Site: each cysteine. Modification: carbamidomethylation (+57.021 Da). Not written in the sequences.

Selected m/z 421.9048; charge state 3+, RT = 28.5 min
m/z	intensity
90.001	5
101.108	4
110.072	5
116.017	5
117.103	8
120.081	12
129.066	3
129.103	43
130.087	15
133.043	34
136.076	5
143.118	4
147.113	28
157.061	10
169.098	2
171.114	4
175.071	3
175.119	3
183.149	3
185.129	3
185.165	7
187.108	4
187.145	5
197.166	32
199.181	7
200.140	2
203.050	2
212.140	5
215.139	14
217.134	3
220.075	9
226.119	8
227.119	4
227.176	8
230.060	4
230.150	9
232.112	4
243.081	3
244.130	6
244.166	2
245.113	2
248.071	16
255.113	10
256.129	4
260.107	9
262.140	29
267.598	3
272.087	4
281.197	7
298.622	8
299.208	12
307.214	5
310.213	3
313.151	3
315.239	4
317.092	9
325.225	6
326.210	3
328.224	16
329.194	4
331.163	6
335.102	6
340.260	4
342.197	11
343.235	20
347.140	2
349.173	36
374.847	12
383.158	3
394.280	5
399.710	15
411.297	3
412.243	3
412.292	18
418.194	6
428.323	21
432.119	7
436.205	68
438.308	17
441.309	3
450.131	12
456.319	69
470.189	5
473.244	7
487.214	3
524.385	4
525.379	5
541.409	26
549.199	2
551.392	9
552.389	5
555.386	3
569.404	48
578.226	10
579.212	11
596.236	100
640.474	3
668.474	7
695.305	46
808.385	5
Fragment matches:
101.108 → a1
129.103 → y1-H2O
130.087 → y1-NH3
133.043 → Imm-C(cam)
147.113 → y1
157.061 → internal SS-H2O
175.071 → internal SS
187.145 → internal TL-CO
199.181 → internal LI-CO
212.140 → b2-H2O
215.139 → internal TL
220.075 → internal CS-CO
227.176 → internal LI
230.060 → internal CS-H2O
230.150 → b2
232.112 → internal VC-CO
244.130 → y2-H2O
245.113 → y2-NH3
248.071 → internal CS
260.107 → internal VC
262.140 → y2
298.622 → y5 2+
310.213 → internal TLI-H2O
315.239 → a3
317.092 → internal CSS-H2O
325.225 → b3-H2O
326.210 → b3-NH3
328.224 → internal TLI
331.163 → y3-H2O
335.102 → internal CSS
340.260 → internal LII
343.235 → b3
347.140 → internal VCS
349.173 → y3
418.194 → y4-H2O
428.323 → a4
436.205 → y4
438.308 → b4-H2O
441.309 → internal TLII
450.131 → internal CSSD
456.319 → b4
541.409 → a5
551.392 → b5-H2O
569.404 → b5
578.226 → y5-H2O
579.212 → y5-NH3
596.236 → y5
640.474 → a6
668.474 → b6
695.305 → y6
808.385 → y7
Matches: {"KTLIIVCSSDK": "99%"}
Modifications: only the fixed ones | Elemental formula: C54H98N14O18S | Calculated mass: 1262.6904 Da | Mass error: +1.7 ppm | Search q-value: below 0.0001 | Order taken from the database: K1-T2

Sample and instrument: The origin of the sample is Fusarium graminearum. Protein digestion was performed with trypsin. Acquisition instrument: Q Exactive.